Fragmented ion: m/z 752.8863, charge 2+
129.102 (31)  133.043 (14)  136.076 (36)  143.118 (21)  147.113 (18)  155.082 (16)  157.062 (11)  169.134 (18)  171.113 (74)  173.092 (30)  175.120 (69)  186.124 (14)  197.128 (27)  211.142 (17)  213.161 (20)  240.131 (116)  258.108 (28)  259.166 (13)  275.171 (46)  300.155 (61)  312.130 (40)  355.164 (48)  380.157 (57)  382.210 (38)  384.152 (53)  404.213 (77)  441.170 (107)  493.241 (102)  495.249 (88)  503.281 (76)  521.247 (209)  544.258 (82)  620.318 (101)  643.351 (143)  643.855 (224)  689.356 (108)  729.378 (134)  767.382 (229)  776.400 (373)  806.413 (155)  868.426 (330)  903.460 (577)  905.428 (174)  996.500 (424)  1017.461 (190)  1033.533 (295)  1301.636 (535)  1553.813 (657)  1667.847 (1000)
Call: VAEATTGVSWVEAGK [secure]
Modified residues: none
Elemental formula: C66H105N17O23
Error: +0.7 ppm
Intensity explained: 26%
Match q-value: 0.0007
Taxon: Chlamydomonas reinhardtii
Peak labels: 129.102: y1-H2O | 143.118: a2 | 147.113: y1 | 171.113: b2 | 186.124: y2-H2O | 258.108: int EAG | 275.171: y3 | 300.155: b3 | 404.213: y4 | 503.281: y5 | 689.356: y6 | 729.378: b8 | 776.400: y7 | 1033.533: y10 | 1301.636: b13

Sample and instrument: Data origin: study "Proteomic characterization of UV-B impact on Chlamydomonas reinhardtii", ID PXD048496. Sample: Chlamydomonas reinhardtii. The protease here was trypsin. The experiment used Q Exactive HF as its mass spectrometer.